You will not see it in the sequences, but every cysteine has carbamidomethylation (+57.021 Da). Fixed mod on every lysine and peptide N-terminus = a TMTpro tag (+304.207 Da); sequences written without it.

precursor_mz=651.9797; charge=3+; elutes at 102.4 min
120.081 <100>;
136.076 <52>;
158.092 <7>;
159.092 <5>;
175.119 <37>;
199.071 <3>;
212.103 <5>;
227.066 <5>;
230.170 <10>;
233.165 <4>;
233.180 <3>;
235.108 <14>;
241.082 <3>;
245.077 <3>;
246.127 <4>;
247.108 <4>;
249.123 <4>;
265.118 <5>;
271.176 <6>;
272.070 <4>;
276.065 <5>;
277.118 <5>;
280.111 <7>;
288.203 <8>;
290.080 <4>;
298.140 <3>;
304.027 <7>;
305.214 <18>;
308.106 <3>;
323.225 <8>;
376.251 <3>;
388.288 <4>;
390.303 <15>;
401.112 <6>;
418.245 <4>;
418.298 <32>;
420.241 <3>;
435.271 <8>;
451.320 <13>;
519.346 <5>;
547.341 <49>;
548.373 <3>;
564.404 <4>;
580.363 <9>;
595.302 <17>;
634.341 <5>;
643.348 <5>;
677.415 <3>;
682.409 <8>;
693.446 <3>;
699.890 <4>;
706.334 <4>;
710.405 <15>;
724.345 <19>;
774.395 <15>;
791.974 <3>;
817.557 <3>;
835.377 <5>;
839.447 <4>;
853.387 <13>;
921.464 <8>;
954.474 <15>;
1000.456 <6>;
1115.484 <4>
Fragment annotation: 120.081 -> F immonium; 136.076 -> Y immonium; 547.341 -> b2; 175.119 -> y1; 418.298 -> b1; 724.345 -> y5; 305.214 -> whole tag; 595.302 -> y4; 954.474 -> b5; 390.303 -> a1; 710.405 -> b3; 853.387 -> y6; 288.203 -> y2; 435.271 -> y3; 682.409 -> a3; 280.111 -> internal CF-CO; 158.092 -> y1-NH3; 1000.456 -> y7; 271.176 -> y2-NH3; 519.346 -> a2; 227.066 -> internal ED-H2O; 277.118 -> internal FE; 835.377 -> y6-H2O; 839.447 -> b4; 249.123 -> internal FE-CO; 418.245 -> y3-NH3; 1115.484 -> y8; 272.070 -> internal EC-H2O; 706.334 -> y5-H2O; 290.080 -> internal EC; 308.106 -> internal CF; 245.077 -> internal ED
Suggested sequence: IEYEDFEECFLR
Probability correct: 99%
Modified residues: only the fixed ones; Elemental formula: C82[13C]7H129N17[15N]2O28S; Calculated mass: 1952.9151 Da; Error: +1.1 ppm; Backbone bonds with an ion: 11 of 11; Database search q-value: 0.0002

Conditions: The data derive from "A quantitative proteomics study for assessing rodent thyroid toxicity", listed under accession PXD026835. Origin (species): Rattus norvegicus. Protein digestion was performed with trypsin. The measurements used Q Exactive HF as the mass spectrometer and HCD for fragmentation.